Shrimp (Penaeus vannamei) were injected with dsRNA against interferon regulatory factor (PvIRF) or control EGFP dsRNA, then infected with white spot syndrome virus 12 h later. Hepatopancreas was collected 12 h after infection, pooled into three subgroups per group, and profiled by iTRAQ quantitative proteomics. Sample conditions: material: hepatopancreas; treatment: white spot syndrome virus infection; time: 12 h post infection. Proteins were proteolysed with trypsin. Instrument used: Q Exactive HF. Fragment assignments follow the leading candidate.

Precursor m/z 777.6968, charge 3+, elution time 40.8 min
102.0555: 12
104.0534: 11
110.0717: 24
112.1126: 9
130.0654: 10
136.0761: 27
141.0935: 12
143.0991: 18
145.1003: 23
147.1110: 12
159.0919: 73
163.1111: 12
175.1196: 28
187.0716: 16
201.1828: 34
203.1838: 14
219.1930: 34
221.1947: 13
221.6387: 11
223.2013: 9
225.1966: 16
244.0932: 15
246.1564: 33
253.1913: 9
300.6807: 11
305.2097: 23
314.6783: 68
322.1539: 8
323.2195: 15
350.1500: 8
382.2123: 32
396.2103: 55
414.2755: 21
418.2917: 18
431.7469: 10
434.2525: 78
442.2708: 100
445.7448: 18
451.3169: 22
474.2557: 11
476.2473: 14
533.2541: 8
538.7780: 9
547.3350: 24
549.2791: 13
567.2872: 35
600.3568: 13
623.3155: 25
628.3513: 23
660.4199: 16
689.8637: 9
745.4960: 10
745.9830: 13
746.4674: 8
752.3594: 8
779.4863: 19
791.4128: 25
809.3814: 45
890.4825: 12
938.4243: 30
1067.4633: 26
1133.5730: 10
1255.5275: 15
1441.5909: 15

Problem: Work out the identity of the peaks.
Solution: 442.27 is b1+; 159.09 is immonium W; 314.68 is b2++; 396.21 is b3++; 809.38 is y7+; 567.29 is b7++; 246.16 is y2+; 938.42 is y8+; 175.12 is y1+; 136.08 is immonium Y; 1067.46 is y9+; 623.32 is y5+; 791.41 is b3+; 110.07 is immonium H; 628.35 is b2+; 414.28 is a1+; 445.74 is b4++; 187.07 is int(GE); 1441.59 is y13+; 244.09 is int(GEG); 1255.53 is y11+; 476.25 is y4+; 600.36 is a2+; 890.48 is b4+; 102.06 is immonium E; 104.05 is immonium M; 221.64 is b1++; 474.26 is b5++; 1133.57 is b7+; 538.78 is b6++; 350.15 is int(WY); 752.36 is y6+; 322.15 is int(WY-CO)

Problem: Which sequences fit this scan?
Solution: [iTRAQ8plex]-HWYVGEGMEEGEFTEAR
ID confidence: secure
Competing matches: none